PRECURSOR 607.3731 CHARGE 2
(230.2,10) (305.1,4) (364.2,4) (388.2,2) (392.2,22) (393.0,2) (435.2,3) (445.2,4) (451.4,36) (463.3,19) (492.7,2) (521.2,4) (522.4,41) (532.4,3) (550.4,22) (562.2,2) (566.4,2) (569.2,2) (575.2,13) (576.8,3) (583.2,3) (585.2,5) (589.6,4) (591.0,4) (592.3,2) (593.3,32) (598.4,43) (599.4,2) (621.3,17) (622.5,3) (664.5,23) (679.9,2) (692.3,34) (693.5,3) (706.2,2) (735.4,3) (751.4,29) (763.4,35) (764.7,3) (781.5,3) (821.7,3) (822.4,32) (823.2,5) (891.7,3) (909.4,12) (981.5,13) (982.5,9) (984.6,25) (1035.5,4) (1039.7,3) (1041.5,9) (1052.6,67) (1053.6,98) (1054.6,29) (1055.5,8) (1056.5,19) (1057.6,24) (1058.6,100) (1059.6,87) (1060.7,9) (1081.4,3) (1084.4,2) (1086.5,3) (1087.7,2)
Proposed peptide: [TMTpro]-SASAAAK[TMTpro] (99%)
Precursor error: -0.6 ppm; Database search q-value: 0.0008; Residues the ladder does not order: none
Assigned peaks: {"364.2": "a1", "392.2": "b1", "445.2": "b2-H2O", "451.4": "y1", "463.3": "b2", "522.4": "y2", "532.4": "b3-H2O", "550.4": "b3", "593.3": "y3", "598.4": "precursor-H2O++", "621.3": "b4", "622.5": "b4 isotope", "664.5": "y4", "692.3": "b5", "735.4": "a6", "751.4": "y5", "763.4": "b6", "822.4": "y6", "823.2": "y6 isotope"}

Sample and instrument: Derived from Mus musculus. A TMTpro 16-plex reference sample built from liver proteomes of eight genetically divergent mouse strains serves as a standard to measure reporter-ion interference, using peptides carrying strain-specific missense variants. The same mixed standard was injected in triplicate with three acquisition methods (high-resolution MS2, SPS-MS3, real-time-search MS3), each with and without FAIMS ion mobility. Sample details: material: liver; mixed channels: liver from 8 mouse strains (129S1/SvImJ, A/J, C57BL/6J, CAST/EiJ, NOD/ShiLtJ, NZO/HlLtJ, PWK/PhJ, WSB/EiJ). Digestion protease: trypsin. Tandem mass spectra were obtained on Orbitrap Eclipse by means of CID fragmentation. Expect fragment mass errors of up to 0.5 m/z.